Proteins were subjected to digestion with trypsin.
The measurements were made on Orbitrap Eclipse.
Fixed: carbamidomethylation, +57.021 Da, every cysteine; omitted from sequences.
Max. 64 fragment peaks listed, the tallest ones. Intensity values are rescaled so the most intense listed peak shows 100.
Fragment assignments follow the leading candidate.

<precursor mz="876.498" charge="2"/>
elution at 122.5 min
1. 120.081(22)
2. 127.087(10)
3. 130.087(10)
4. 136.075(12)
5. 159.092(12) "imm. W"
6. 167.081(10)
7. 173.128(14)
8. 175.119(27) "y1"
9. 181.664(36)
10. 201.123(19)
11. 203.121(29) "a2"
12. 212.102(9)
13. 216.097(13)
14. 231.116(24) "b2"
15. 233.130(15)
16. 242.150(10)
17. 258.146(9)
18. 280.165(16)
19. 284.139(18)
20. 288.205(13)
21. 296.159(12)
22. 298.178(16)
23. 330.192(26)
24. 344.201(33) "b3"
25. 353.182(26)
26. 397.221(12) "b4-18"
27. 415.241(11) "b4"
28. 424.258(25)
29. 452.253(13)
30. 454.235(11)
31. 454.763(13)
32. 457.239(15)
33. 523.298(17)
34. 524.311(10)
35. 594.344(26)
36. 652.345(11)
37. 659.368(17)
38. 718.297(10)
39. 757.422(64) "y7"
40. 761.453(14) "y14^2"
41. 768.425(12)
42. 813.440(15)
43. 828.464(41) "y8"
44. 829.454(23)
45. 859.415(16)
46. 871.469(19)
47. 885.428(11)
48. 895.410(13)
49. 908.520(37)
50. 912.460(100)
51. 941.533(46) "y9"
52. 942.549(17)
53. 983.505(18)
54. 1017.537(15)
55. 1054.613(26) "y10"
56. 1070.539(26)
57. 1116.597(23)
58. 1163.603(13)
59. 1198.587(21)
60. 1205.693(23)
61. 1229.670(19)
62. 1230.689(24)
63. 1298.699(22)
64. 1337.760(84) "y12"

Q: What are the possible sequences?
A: MVIAPWLLAPGILSDR, probability 0.99

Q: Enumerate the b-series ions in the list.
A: b2, b3 and b4.

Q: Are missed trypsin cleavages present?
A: No site was missed.